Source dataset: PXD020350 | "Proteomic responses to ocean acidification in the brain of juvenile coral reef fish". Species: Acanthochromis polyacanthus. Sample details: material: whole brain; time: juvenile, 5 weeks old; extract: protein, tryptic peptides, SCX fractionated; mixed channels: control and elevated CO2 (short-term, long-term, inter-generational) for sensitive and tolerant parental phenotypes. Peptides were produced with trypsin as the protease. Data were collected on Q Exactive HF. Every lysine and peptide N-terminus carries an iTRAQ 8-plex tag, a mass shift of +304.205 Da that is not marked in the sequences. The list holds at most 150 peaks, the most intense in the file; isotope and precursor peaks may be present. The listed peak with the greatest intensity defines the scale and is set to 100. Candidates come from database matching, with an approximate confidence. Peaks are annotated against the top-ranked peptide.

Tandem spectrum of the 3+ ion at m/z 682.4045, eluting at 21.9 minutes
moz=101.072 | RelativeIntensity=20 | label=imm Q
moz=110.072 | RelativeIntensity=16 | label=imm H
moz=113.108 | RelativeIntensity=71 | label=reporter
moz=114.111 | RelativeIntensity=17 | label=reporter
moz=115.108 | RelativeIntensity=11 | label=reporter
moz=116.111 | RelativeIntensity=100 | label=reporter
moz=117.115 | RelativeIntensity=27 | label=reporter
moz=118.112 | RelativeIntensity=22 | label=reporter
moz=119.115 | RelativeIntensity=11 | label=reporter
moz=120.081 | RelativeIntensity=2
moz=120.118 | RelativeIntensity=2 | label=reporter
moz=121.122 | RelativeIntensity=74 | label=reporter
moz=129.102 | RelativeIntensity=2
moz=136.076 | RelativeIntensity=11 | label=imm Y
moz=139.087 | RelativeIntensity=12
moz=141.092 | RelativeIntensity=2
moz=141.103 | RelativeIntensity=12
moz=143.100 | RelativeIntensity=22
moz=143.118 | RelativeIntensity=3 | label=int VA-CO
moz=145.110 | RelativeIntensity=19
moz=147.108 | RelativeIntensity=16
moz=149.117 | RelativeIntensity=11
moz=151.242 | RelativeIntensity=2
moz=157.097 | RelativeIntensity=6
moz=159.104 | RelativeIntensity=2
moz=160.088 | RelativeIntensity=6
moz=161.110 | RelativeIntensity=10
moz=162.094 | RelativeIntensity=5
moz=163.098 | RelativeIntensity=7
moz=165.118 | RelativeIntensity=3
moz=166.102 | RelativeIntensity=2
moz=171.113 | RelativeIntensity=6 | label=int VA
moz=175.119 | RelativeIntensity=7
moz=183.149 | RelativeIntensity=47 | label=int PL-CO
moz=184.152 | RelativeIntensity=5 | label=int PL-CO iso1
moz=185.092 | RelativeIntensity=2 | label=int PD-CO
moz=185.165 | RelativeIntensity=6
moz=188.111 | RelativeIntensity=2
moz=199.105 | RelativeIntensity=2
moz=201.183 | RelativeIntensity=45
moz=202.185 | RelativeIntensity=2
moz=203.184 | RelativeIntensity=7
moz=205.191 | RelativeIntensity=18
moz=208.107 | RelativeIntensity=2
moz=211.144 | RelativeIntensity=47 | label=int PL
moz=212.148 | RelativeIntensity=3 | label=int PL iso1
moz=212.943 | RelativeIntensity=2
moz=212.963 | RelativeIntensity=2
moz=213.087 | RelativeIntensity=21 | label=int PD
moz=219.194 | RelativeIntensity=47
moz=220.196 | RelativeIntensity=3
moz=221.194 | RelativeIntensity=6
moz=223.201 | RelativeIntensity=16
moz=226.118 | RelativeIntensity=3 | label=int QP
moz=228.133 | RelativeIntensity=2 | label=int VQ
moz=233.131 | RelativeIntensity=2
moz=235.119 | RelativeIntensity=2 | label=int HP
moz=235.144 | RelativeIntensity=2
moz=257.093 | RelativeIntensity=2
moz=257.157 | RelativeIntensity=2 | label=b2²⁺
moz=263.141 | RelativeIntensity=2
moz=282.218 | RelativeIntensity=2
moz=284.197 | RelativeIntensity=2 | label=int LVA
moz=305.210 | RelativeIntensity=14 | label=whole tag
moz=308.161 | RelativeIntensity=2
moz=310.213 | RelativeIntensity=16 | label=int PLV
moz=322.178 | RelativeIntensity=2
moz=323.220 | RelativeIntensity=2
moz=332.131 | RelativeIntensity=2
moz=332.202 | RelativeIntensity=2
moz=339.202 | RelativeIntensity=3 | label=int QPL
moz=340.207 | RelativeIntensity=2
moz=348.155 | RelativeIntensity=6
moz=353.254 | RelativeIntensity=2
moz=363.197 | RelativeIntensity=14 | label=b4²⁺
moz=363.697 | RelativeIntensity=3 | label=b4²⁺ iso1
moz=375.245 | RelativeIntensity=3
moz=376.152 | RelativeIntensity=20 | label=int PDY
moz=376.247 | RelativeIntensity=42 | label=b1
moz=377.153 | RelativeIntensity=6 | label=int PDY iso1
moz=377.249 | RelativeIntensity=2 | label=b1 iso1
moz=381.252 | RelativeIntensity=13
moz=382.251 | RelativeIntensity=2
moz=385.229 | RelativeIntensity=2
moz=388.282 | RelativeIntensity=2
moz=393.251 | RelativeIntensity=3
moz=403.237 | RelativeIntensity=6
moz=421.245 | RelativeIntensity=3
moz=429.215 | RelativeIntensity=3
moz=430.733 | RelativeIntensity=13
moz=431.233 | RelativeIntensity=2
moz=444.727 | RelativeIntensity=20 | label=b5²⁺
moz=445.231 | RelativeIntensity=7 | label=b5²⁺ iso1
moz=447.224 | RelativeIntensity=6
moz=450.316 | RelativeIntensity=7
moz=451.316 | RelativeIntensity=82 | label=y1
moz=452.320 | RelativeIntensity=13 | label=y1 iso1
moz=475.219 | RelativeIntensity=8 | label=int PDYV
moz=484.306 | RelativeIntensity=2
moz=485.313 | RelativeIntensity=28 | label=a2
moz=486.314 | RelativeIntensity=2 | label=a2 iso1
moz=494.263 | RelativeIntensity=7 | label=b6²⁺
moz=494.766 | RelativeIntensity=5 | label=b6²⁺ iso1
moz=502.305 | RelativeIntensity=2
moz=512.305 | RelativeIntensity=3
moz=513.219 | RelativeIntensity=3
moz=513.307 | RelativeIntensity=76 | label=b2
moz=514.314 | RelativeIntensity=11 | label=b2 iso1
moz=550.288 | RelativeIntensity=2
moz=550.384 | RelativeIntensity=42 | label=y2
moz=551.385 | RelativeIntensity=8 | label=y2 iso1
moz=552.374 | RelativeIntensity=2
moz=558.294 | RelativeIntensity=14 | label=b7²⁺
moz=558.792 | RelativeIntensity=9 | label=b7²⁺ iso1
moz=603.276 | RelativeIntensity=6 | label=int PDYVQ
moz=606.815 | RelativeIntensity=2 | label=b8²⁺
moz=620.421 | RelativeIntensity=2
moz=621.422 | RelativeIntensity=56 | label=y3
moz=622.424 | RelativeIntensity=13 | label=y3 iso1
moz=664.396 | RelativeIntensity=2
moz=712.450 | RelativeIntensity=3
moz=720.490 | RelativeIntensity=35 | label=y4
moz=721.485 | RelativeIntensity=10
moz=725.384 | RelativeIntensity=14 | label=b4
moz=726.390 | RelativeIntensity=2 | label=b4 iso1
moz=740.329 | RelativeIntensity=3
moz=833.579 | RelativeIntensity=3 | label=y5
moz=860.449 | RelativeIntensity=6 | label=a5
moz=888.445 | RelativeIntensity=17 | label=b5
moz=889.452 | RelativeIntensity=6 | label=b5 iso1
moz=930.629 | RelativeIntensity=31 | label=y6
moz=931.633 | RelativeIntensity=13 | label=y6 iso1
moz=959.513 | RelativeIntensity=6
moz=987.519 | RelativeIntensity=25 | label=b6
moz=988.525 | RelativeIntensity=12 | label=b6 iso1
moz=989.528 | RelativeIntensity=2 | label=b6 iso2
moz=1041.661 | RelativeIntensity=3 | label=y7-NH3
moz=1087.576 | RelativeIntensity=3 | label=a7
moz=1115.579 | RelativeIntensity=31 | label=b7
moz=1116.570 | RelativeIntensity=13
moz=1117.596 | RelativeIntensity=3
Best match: AHPDYVQPLVAVK 0.99
Modifications: only the fixed ones; Error: -0.7 ppm; Share of listed intensity explained: 73%; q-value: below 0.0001; Species: Acanthochromis polyacanthus; Residues the ladder does not order: P3-D4